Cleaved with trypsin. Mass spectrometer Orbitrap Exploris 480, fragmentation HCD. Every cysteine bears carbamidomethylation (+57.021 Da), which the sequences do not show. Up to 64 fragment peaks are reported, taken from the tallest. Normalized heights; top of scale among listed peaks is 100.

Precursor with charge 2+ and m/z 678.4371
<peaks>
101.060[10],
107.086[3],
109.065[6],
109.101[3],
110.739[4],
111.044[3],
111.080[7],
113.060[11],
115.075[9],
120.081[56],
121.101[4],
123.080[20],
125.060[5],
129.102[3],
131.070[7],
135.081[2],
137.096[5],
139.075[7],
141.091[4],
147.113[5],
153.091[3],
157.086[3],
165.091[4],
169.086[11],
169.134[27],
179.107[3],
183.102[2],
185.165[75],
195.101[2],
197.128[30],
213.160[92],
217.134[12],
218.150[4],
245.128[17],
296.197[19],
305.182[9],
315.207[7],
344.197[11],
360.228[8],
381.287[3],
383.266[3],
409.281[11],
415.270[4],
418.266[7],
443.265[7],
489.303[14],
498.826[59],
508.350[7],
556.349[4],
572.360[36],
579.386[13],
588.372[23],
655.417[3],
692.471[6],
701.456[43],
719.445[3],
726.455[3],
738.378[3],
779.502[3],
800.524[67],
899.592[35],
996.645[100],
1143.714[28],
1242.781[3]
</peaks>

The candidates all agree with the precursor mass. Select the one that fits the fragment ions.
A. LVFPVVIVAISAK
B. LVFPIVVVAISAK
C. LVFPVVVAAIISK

Best fit: A
Per candidate, the matched b and y ions number 18 for A, 14 for B and 13 for C.

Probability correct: 0.99
Matched peaks: {"147.113": "y1 +K", "218.150": "y2 +A", "305.182": "y3 +S", "418.266": "y4 +I", "489.303": "y5 +A", "588.372": "y6 +V", "701.456": "y7 +I", "800.524": "y8 +V", "899.592": "y9 +V", "996.645": "y10 +P", "498.826": "y10++", "1143.714": "y11 +F", "572.360": "y11++", "1242.781": "y12 +V", "213.160": "b2 +LV", "360.228": "b3 +F", "556.349": "b5 +PV", "655.417": "b6 +V", "129.102": "y1-H2O", "185.165": "a2", "169.134": "int PV-CO", "197.128": "int PV", "217.134": "int FP-CO", "245.128": "int FP", "296.197": "int PVV", "344.197": "int VFP", "383.266": "int VIVA", "409.281": "int PVVI", "443.265": "int VFPV", "508.350": "int PVVIV", "579.386": "int PVVIVA", "120.081": "imm. F"}